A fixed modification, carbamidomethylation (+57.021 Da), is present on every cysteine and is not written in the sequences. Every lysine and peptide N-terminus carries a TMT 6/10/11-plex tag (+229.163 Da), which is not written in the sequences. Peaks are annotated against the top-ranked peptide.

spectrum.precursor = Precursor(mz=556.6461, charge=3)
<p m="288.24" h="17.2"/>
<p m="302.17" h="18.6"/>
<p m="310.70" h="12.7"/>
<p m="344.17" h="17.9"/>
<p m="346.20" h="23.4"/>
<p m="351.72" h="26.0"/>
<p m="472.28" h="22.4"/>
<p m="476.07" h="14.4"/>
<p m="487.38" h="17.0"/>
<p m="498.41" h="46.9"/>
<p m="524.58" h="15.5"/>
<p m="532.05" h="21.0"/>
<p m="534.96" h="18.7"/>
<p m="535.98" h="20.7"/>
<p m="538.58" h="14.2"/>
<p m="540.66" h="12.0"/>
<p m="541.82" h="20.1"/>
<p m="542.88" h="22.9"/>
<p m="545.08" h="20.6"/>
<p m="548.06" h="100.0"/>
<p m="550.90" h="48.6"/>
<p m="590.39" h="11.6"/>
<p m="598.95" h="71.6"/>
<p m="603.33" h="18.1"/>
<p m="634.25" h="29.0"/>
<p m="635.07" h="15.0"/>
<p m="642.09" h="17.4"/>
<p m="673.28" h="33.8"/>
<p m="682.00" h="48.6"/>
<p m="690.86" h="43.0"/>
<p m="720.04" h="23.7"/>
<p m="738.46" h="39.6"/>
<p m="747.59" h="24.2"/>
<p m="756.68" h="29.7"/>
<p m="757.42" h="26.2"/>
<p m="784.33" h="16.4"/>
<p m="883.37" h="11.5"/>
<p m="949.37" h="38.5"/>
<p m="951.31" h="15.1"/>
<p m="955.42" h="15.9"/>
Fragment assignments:
ion	m/z
y2	288.24
y4	472.28
y6	673.28
y8	949.37
y9(2+)	524.58
y11(2+)	642.09
b3(2+)	310.70
b6(2+)	498.41
b7(2+)	541.82
b8(2+)	598.95
b10(2+)	690.86
b11(2+)	747.59
b3-17	603.33
b10-18(2+)	682.00
b11-18(2+)	738.46
prec-18(3+)	550.90
Putative IDs:
1. RPHVFESNPSIR	very strong, 98%
Elemental formula: C71[13C]4H119N22[15N]O20 | Error: +3.5 ppm | Matched intensity: 49% | Backbone bonds with an ion: 8 of 11 | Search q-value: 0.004 | Protein match: Nuclear respiratory factor 1 (NRF1, Q16656) | Protein's organism: Homo sapiens | Observed mass: 1666.916 Da

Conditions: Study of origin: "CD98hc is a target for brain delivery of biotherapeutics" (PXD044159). The sample is from Homo sapiens. Enzyme used for proteolysis: trypsin. Acquired on Orbitrap Fusion with CID. Expect fragment mass errors of up to 0.5 m/z.